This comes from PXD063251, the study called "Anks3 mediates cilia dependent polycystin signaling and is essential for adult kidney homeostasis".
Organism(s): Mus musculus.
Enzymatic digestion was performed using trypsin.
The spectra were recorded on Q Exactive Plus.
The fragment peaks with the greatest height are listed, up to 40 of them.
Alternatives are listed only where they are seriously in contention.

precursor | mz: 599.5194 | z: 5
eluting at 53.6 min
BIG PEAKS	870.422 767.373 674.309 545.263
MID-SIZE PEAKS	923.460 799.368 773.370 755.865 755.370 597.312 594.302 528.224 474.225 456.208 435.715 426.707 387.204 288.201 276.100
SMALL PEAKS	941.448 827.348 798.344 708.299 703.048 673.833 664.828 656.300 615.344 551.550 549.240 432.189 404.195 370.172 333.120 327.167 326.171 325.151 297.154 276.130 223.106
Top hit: ESKEPTQKPSPHPVKPLTAAPVEASPDR, probable
Modifications: none
Chemical formula: C131H213N37O43
Calculated monoisotopic mass: 2992.5618 Da
Precursor error: -0.4 ppm
Matched intensity: 59%
Protein match: Rab11 family-interacting protein 5 (Rab11fip5, Q8R361)
Residues: 506-533
Taxon: Mus musculus
Measured neutral mass: 2992.561 Da
Identified fragments: 326.171 (int. PVE), 327.167 (b3-18), 370.172 (y3-17), 387.204 (y3), 426.707 (y8-18^2+), 435.715 (y8^2+), 456.208 (b4-18), 474.225 (b4), 545.263 (y5), 656.300 (y6-18), 664.828 (b12-18^2+), 673.833 (b12^2+), 674.309 (y6), 755.370 (y7-18), 773.370 (y7), 870.422 (y8), 923.460 (y9-18), 941.448 (y9)